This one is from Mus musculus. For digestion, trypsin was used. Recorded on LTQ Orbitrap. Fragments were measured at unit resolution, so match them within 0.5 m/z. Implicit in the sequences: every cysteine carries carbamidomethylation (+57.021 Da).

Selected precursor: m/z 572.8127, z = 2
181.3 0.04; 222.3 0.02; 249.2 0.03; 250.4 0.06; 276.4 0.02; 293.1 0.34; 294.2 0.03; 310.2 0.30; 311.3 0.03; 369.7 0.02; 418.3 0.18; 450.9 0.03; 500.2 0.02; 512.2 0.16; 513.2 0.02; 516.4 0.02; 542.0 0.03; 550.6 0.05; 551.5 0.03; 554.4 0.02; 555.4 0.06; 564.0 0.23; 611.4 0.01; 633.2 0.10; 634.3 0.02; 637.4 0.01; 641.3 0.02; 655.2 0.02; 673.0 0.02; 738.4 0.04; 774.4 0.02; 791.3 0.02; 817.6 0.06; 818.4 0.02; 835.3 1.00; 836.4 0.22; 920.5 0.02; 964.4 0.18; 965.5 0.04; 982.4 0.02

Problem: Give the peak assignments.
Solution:
mz,ion
181.3,y1
512.2,y4
641.3,y5
738.4,y6
369.7,y6(2+)
835.3,y7
633.2,b5
964.4,b8
293.1,b2-NH3 or y2-NH3
310.2,y2 or b2
418.3,y7(2+) or b7(2+)
564.0,p-H2O(2+)
513.2,y4 iso1
634.3,b5 iso1
836.4,y7 iso1
965.5,b8 iso1

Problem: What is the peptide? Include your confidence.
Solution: FR(+6.02)PPETTER(+6.02) (confident, 99%)